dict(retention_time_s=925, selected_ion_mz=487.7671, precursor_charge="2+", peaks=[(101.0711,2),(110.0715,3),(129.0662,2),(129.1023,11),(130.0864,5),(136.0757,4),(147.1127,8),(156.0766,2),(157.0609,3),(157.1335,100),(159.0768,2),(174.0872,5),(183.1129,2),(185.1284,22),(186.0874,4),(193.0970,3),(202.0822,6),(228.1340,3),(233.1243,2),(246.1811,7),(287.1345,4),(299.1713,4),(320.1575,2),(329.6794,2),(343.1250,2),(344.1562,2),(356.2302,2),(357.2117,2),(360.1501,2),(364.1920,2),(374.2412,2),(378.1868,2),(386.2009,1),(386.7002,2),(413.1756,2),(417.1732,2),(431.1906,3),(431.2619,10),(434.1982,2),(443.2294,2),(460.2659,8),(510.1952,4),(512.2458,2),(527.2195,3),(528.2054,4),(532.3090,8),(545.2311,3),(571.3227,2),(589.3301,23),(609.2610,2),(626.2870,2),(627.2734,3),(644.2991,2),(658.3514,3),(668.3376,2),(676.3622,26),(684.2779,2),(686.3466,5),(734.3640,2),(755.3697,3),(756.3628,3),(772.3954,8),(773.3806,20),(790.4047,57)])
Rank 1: AINSGTGQVK
Assignment confidence: near certain
Other candidates: n/a
Mods: none
Molecular formula: C40H71N13O15
Calculated monoisotopic mass: 973.5193 Da
Share of listed intensity explained: 81%
Bonds covered: 8 of 9
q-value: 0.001
Cleavage: one end was not made by the enzyme
Identified fragments:
m/z 101.07: Imm-Q
m/z 129.10: y(1)-H2O+
m/z 130.09: y(1)-NH3+
m/z 147.11: y(1)+
m/z 157.13: a(2)+
m/z 159.08: internal GT
m/z 174.09: internal NS-CO
m/z 185.13: b(2)+
m/z 186.09: internal GQ
m/z 202.08: internal NS
m/z 228.13: internal IN
m/z 246.18: y(2)+
m/z 287.13: internal TGQ
m/z 299.17: b(3)+
m/z 329.68: y(7)-H2O++
m/z 344.16: internal GTGQ
m/z 356.23: y(3)-H2O+
m/z 357.21: y(3)-NH3+
m/z 360.15: internal NSGT
m/z 374.24: y(3)+
m/z 386.20: b(4)+
m/z 386.70: y(8)-H2O++
m/z 431.26: y(4)+
m/z 443.23: b(5)+
m/z 532.31: y(5)+
m/z 571.32: y(6)-H2O+
m/z 589.33: y(6)+
m/z 658.35: y(7)-H2O+
m/z 676.36: y(7)+
m/z 772.40: y(8)-H2O+
m/z 773.38: y(8)-NH3+
m/z 790.40: y(8)+

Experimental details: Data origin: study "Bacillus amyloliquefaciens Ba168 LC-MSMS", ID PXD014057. The material is from Bacillus amyloliquefaciens. Conditions of this sample: strain: Ba168 (CGMCC 6462); material: culture supernatant proteins; medium: inorganic nitrogen medium (glucose, ammonium sulfate); time: 72 h; extract: ammonium sulfate precipitate, tryptic digest. Cleavage enzyme: trypsin. The measurements were made on Q Exactive.